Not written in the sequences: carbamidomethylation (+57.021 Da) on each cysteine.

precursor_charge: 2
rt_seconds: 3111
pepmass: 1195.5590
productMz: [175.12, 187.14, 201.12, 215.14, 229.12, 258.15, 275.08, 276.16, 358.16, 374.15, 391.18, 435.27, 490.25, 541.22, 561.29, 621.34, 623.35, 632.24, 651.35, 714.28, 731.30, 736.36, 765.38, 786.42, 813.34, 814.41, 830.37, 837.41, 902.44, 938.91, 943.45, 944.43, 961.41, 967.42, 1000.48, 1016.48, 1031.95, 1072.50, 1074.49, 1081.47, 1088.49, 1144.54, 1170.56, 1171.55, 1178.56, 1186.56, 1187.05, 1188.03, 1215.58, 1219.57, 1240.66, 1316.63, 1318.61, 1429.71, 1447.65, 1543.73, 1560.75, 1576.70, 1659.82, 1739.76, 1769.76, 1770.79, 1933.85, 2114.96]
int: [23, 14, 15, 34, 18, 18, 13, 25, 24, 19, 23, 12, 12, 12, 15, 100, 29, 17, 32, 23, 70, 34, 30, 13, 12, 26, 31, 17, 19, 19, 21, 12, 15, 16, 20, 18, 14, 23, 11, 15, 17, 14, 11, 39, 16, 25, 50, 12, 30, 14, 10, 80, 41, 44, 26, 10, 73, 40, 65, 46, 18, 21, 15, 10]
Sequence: DLECNVVMITAQNHGFAVDEK
Reliability: very high
Modifications: only the fixed ones
Elemental formula: C101H160N28O35S2
Precursor mass error: -0.3 ppm
Bond coverage: 16 of 20
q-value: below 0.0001
Protein match: Carbamoyl phosphate synthase small chain (carA, Q7N8W2)
Ion assignments: 276.16: y2, 391.18: y3, 490.25: y4, 561.29: y5, 765.38: y7, 902.44: y8, 1016.48: y9, 1144.54: y10, 1215.58: y11, 1316.63: y12, 1429.71: y13, 1560.75: y14, 1659.82: y15, 229.12: b2, 358.16: b3, 632.24: b5, 731.30: b6, 830.37: b7, 961.41: b8, 1074.49: b9, 1000.48: b18²⁺, 2114.96: b19, 258.15: y2-H2O, 1543.73: y14-NH3, 1072.50: y19-H2O²⁺, 714.28: b6-NH3, 201.12: a2, 1186.56: parent-H2O²⁺, 1187.05: parent-NH3²⁺, 187.14: internal-IT-CO, 215.14: internal-IT, 275.08: internal-CN, 374.15: internal-CNV

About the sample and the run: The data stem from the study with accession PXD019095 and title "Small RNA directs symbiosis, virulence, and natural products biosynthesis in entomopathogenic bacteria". The sample comes from Photorhabdus laumondii. Proteins were proteolysed with trypsin. The experiment used Q Exactive as its mass spectrometer.